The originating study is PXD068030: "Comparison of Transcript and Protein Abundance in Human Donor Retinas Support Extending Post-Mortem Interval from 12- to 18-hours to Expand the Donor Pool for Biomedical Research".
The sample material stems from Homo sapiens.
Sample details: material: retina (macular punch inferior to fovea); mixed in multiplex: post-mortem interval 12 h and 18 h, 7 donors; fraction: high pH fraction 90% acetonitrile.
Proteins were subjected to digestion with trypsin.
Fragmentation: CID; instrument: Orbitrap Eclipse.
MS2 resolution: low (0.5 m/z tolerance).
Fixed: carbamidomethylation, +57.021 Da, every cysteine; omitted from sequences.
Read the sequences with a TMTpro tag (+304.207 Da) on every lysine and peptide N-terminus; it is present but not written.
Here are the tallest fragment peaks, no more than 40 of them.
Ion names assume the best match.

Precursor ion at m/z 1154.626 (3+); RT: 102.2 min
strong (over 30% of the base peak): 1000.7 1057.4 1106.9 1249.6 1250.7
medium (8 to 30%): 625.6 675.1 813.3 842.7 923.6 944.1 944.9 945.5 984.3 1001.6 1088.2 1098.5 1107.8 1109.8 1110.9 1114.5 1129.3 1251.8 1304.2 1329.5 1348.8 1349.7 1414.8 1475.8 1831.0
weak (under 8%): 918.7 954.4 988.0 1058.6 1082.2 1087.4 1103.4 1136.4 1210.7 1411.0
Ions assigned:
923.6,y5+
1249.6,y8+
625.6,y8++
1348.8,y9+
675.1,y9++
1414.8,b10+
944.1,b14++
1000.7,b15++
1057.4,b16++
1106.9,b17++
842.7,b12-H2O++
1250.7,y8+ isotope
1349.7,y9+ isotope
Top hit: NIQVDEANLLTWQGLIVPDNPPYDK with an M+1 precursor
How sure: tentative